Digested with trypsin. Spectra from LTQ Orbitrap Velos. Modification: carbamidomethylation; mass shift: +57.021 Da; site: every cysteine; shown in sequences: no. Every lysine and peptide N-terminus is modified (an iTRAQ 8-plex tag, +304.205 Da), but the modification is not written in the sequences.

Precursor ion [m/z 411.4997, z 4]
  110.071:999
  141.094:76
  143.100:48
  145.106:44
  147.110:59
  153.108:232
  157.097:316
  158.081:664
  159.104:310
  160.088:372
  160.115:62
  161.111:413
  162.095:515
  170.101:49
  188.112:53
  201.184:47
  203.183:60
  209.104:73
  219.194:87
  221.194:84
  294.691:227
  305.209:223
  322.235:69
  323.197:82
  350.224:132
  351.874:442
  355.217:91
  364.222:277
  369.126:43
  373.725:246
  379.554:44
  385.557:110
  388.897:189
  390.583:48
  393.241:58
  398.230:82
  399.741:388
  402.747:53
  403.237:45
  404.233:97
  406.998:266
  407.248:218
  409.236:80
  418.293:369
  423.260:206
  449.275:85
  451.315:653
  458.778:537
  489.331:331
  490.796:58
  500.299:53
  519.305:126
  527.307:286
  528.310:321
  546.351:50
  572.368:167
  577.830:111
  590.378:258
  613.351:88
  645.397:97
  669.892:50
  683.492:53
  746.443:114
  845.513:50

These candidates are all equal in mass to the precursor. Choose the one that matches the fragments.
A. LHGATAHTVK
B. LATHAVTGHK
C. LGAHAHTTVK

Which one? B, LATHAVTGHK.

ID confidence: confident
Fragment ions:
m/z 110.071: imm(H)
m/z 209.104: HA internal
m/z 294.691: y2²⁺
m/z 305.209: tag ion
m/z 351.874: y7³⁺
m/z 355.217: b4-H2O²⁺
m/z 364.222: b4²⁺
m/z 373.725: y4²⁺
m/z 385.557: y8³⁺
m/z 398.230: b9³⁺
m/z 399.741: b5²⁺
m/z 406.998: p-H2O⁴⁺
m/z 407.248: p-NH3⁴⁺
m/z 409.236: y9³⁺
m/z 418.293: b1
m/z 423.260: y5²⁺
m/z 449.275: b6²⁺
m/z 451.315: y1
m/z 458.778: y6²⁺
m/z 489.331: b2
m/z 490.796: b7-H2O²⁺
m/z 519.305: b8-H2O²⁺
m/z 527.307: y7²⁺
m/z 528.310: b8²⁺
m/z 572.368: b3-H2O
m/z 577.830: y8²⁺
m/z 590.378: b3
m/z 613.351: y9²⁺
m/z 645.397: y3
m/z 746.443: y4
m/z 845.513: y5